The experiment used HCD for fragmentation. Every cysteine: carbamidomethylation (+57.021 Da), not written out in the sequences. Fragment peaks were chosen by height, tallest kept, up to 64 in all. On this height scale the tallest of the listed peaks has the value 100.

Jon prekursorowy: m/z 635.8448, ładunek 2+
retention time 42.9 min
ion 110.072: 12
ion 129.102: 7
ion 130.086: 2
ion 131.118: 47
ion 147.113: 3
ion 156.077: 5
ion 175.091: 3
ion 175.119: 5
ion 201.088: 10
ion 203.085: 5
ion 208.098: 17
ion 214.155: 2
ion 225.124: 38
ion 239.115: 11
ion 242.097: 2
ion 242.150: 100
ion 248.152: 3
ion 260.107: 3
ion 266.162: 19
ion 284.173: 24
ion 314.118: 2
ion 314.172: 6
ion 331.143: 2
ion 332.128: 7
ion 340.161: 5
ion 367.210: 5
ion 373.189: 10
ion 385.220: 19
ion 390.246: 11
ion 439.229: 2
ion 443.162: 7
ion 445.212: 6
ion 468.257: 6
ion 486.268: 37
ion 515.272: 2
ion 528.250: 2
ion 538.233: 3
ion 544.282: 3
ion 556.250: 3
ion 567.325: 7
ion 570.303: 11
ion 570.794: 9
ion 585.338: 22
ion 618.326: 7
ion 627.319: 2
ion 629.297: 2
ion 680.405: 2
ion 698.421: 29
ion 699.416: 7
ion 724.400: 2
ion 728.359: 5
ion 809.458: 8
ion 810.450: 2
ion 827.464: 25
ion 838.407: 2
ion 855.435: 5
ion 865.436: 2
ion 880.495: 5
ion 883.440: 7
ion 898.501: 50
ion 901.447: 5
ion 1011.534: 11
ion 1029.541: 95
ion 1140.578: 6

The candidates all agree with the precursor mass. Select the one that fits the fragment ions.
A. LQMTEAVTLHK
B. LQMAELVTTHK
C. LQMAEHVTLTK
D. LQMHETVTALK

Best fit: B

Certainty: 99%
Fragment annotation: 110.07 imm. H, 129.10 y1-H2O+, 130.09 y1-NH3+, 147.11 y1+, 175.09 int(MA-CO), 201.09 int(AE), 203.09 int(MA), 214.16 a2+, 225.12 b2-NH3+, 239.12 int(TH), 242.15 b2+, 260.11 int(QM), 266.16 y2-H2O+, 284.17 y2+, 314.12 int(MAE-H2O), 314.17 int(AEL), 331.14 int(QMA), 332.13 int(MAE), 340.16 int(TTH), 367.21 y3-H2O+, 373.19 b3+, 385.22 y3+, 439.23 int(VTTH), 445.21 int(MAEL), 468.26 y4-H2O+, 486.27 y4+, 515.27 y9++, 556.25 b5-NH3+, 567.33 y5-H2O+, 570.30 y10-H2O++, 570.79 y10-NH3++, 585.34 y5+, 680.41 y6-H2O+, 698.42 y6+, 809.46 y7-H2O+, 827.46 y7+, 880.50 y8-H2O+, 898.50 y8+, 1011.53 y9-H2O+, 1029.54 y9+, 1140.58 y10-NH3+